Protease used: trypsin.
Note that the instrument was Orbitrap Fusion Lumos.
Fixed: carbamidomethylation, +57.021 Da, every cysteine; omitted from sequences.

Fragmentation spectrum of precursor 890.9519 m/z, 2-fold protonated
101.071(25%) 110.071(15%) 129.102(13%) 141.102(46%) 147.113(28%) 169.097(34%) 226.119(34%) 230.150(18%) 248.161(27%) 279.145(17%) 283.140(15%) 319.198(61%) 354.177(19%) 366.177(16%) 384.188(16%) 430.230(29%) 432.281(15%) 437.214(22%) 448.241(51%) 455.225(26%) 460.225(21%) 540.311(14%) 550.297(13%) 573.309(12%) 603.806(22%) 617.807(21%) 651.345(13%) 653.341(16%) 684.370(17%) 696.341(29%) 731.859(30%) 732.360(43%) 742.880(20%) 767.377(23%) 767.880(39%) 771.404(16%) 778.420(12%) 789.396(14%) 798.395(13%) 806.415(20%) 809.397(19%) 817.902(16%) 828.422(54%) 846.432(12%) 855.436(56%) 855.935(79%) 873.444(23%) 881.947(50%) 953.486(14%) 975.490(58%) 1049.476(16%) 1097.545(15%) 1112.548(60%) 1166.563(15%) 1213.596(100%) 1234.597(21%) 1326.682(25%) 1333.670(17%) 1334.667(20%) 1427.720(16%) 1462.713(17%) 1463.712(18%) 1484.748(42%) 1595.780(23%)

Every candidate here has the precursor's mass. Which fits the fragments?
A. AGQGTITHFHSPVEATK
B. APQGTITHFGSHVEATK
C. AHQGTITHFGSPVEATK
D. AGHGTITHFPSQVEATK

Answer: B
Matched ions (b and y): 12 for A, 28 for B, 13 for C and 13 for D.

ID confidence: 0.99
Matched peaks: 147.113 y1, 248.161 y2, 319.198 y3, 448.241 y4, 684.370 y6, 771.404 y7, 828.422 y8, 975.490 y9, 1112.548 y10, 1213.596 y11, 1326.682 y12, 1427.720 y13, 1484.748 y14, 742.880 y14++, 855.436 y16++, 169.097 b2, 354.177 b4, 455.225 b5, 806.415 b8, 953.486 b9, 1097.545 b11, 1234.597 b12, 617.807 b12++, 1333.670 b13, 1462.713 b14, 731.859 b14++, 767.377 b15++, 817.902 b16++, 129.102 y1-H2O, 230.150 y2-H2O, 430.230 y4-H2O, 1595.780 y15-NH3, 798.395 y15-NH3++, 846.432 y16-H2O++, 279.145 b3-H2O, 437.214 b5-H2O, 550.297 b6-H2O, 651.345 b7-H2O, 789.396 b8-NH3, 141.102 a2, 778.420 a8, 881.947 precursor-H2O++, 226.119 int PQ, 283.140 int PQG, 366.177 int HVE, 384.188 int PQGT, 101.071 immonium Q, 110.071 immonium H, 732.360 b14++ isotope, 767.880 b15++ isotope, 855.935 y16++ isotope, 1334.667 b13 isotope, 1463.712 b14 isotope